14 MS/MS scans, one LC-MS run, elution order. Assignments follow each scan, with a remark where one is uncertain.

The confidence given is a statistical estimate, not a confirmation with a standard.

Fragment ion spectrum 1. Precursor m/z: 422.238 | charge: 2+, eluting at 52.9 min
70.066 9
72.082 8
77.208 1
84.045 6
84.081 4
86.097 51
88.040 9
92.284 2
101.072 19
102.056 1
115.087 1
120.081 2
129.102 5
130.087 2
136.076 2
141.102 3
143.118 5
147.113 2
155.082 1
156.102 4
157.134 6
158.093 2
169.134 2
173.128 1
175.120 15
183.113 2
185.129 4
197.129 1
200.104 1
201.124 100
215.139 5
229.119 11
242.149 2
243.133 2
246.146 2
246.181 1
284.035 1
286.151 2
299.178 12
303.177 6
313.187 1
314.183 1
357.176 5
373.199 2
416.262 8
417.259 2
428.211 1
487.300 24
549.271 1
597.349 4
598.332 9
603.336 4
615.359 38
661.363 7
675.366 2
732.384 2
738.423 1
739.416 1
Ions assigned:
175.120  y1+
303.177  y2+
416.262  y3+
487.300  y4+
615.359  y5+
229.119  b2+
357.176  b3+
428.211  b4+
158.093  y1-NH3+
286.151  y2-NH3+
598.332  y5-NH3+
88.040  a1+
201.124  a2+
157.134  int(AL-CO)
185.129  int(AL)
200.104  int(QA)
242.149  int(IQ)
313.187  int(IQA)
84.045  imm(Q-NH3)
86.097  imm(L/I)
101.072  imm(Q)
Possible peptides:
1. DIQALQR (0.95)
Theoretical neutral mass: 842.4610 Da

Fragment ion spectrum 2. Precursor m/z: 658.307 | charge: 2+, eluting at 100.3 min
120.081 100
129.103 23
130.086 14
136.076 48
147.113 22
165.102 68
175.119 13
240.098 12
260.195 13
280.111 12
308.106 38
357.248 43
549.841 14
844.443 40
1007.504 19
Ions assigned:
147.113  y1+
260.195  y2+
357.248  y3+
844.443  y8+
1007.504  y9+
308.106  b2+
129.103  y1-H2O+
130.086  y1-NH3+
280.111  a2+
120.081  imm(F)
136.076  imm(Y)
Possible peptides:
1. FC(cam)YGEDSVPLK with an M+1 precursor (0.99)
Theoretical neutral mass: 1313.5962 Da

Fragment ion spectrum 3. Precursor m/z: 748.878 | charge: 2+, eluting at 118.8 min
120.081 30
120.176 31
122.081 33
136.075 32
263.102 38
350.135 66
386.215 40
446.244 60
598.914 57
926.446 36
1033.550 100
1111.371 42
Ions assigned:
446.244  y4+
1033.550  y10+
263.102  b2+
350.135  b3+
386.215  y7-NH3++
120.081  imm(F)
Possible peptides:
1. FDSISASQLTPAMK with an M+1 precursor (0.90)
Theoretical neutral mass: 1494.7388 Da

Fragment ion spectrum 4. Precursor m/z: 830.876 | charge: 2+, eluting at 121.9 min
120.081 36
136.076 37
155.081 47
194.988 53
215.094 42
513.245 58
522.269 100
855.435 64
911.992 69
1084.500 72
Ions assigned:
522.269  y4+
855.435  y7+
1084.500  y10+
155.081  b2+
513.245  b5-CH4SO+
120.081  imm(F)
136.076  imm(Y)
Possible peptides:
1. PGFQM(ox)GGDFSVPSYR (0.90)
Theoretical neutral mass: 1659.7351 Da

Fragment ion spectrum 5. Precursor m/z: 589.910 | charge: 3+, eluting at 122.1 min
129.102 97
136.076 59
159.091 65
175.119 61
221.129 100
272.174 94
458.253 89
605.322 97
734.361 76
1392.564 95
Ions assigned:
175.119  y1+
272.174  y2+
458.253  y3+
605.322  y4+
734.361  y5+
159.091  imm(W)
Possible peptides:
1. KDGDDDEEEEFWPR with an M+1 precursor (0.90)
Theoretical neutral mass: 1765.7067 Da

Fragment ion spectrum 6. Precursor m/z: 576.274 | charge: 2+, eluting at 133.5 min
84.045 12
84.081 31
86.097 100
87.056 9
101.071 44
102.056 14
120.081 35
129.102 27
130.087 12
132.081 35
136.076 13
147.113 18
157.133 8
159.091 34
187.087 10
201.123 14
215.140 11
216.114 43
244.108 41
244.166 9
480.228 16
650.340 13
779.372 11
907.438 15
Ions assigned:
147.113  y1+
480.228  y4+
650.340  y6+
779.372  y7+
907.438  y8+
244.108  b2+
129.102  y1-H2O+
130.087  y1-NH3+
216.114  a2+
84.045  imm(E-H2O)
84.081  imm(K-NH3)
86.097  imm(L/I)
101.071  imm(Q)
102.056  imm(E)
159.091  imm(W)
Possible peptides:
1. GWQEGLAMMK with an M+1 precursor (0.99)
Theoretical neutral mass: 1149.5311 Da

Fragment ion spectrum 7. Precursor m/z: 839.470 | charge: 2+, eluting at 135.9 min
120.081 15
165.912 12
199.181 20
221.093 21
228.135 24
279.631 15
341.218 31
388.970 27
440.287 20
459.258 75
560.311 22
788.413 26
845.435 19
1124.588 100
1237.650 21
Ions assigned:
1124.588  y12+
1237.650  y13+
228.135  b2+
341.218  b3+
440.287  b4+
Possible peptides:
1. LNLVLPPASEAGSVGPR with an M+1 precursor (0.90)
Theoretical neutral mass: 1675.9257 Da

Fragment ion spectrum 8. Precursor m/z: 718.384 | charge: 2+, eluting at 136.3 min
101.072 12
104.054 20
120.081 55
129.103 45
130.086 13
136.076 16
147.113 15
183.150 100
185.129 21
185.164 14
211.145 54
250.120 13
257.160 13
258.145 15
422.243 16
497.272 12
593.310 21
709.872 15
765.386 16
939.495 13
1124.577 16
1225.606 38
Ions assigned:
147.113  y1+
422.243  y3+
939.495  y8+
1124.577  y10+
211.145  b2+
497.272  b5+
129.103  y1-H2O+
130.086  y1-NH3+
257.160  y2-H2O+
258.145  y2-NH3+
183.150  a2+
709.872  parent-NH3++
101.072  imm(Q)
104.054  imm(M)
120.081  imm(F)
Possible peptides:
1. PLTGQSVSMIFQK (0.90)
Theoretical neutral mass: 1434.7541 Da

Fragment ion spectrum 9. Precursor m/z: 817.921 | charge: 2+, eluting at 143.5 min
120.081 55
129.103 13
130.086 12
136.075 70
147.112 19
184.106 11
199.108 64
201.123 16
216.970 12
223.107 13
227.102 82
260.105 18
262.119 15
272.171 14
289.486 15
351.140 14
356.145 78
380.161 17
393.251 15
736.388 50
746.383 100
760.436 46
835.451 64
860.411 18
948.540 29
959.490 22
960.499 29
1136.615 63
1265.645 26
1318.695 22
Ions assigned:
147.112  y1+
393.251  y3+
736.388  y6+
835.451  y7+
948.540  y8+
1136.615  y10+
1265.645  y11+
746.383  y13++
129.103  y1-H2O+
130.086  y1-NH3+
199.108  int(PE-CO)
227.102  int(PE)
356.145  int(PEE)
120.081  imm(F)
Possible peptides:
1. AAPEESTLVDVEFVK with an M+1 precursor (0.99)
Theoretical neutral mass: 1632.8247 Da

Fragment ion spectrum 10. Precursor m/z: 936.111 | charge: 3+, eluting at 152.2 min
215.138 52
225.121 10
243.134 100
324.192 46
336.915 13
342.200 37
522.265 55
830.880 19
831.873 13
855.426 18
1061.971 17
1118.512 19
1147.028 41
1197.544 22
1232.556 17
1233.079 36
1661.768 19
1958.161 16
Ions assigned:
522.265  y4+
855.426  y7+
830.880  y15++
1118.512  y21++
1147.028  y22++
1197.544  y23++
1233.079  y24++
243.134  b2+
342.200  b3+
225.121  b2-H2O+
324.192  b3-H2O+
215.138  a2+
Possible peptides:
1. ELVATGN(deam)GGAFKPGFQM(ox)GGDFSVPSYR (0.70)
2. ELVATGN(deam)GGAFKP(ox)GFQMGGDFSVPSYR (0.15)

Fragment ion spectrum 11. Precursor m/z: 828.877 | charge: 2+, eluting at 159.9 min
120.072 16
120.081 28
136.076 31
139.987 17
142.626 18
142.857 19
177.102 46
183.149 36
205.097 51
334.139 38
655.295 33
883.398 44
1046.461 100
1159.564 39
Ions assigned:
655.295  y5+
883.398  y7+
1046.461  y8+
1159.564  y9+
205.097  b2+
334.139  b3+
177.102  a2+
120.081  imm(F)
136.076  imm(Y)
Possible peptides:
1. GFEYLYLDDETYK with an M+1 precursor (0.98)
Theoretical neutral mass: 1654.7403 Da

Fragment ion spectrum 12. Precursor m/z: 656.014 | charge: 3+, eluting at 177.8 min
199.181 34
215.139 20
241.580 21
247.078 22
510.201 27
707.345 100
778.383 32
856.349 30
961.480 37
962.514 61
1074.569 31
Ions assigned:
707.345  y7+
778.383  y8+
961.480  b9+
1074.569  b10+
Possible peptides:
1. DASLFKPAMIIAGGSAYPR with an M+1 precursor (0.60)

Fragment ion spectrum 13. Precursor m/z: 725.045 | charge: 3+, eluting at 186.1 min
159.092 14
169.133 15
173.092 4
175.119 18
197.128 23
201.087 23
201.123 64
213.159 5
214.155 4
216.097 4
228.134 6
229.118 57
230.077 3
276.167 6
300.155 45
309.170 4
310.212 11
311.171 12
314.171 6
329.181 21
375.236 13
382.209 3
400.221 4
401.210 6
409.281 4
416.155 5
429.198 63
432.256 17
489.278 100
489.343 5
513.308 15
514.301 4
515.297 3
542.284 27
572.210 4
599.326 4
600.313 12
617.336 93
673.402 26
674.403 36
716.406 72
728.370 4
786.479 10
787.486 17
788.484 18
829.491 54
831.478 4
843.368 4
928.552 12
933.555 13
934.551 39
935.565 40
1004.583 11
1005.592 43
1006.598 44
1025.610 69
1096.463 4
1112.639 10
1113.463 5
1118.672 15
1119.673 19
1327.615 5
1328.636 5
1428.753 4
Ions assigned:
175.119  y1+
375.236  y3+
432.256  y4+
489.278  y5+
617.336  y6+
309.170  y6++
716.406  y7+
829.491  y8+
928.552  y9+
1025.610  y10+
513.308  y10++
1428.753  y14+
201.123  b2+
599.326  y6-H2O+
600.313  y6-NH3+
169.133  int(PV-CO)
197.128  int(PV)
213.159  int(VI)
228.134  int(VQ)
229.118  int(LD)
310.212  int(PVI)
409.281  int(PVIV)
159.092  imm(W)
Possible peptides:
1. SLDEIWMNSAPVIVQGGSLR with an M+1 precursor (0.98)
Theoretical neutral mass: 2171.1045 Da

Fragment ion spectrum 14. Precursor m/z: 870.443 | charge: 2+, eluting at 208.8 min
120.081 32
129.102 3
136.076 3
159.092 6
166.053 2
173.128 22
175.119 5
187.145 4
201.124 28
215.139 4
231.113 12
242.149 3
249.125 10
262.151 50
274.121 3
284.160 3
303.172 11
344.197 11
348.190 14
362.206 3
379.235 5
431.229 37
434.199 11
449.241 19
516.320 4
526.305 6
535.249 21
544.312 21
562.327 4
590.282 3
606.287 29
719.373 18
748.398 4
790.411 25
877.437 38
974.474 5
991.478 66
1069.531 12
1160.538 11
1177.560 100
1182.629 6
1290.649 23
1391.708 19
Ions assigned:
175.119  y1+
262.151  y2+
1177.560  y10+
1290.649  y11+
231.113  b2+
1160.538  y10-NH3+
120.081  imm(F)
Possible peptides:
1. MVFALTQNKESLDSR with an M+1 precursor (0.50)

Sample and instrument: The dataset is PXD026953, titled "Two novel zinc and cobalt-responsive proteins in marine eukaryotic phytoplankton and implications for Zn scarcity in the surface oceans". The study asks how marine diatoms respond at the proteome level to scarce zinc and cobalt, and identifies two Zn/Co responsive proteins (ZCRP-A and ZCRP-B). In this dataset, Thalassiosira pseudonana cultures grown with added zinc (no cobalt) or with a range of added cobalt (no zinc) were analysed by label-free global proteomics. Recorded for this sample: organism: Thalassiosira pseudonana; strain: CCMP1335; material: whole cells; treatment: zinc added (no cobalt); time: log phase; medium: EDTA-buffered trace metal seawater medium. Digestion protease: trypsin. What were the spectra measured on? Q Exactive.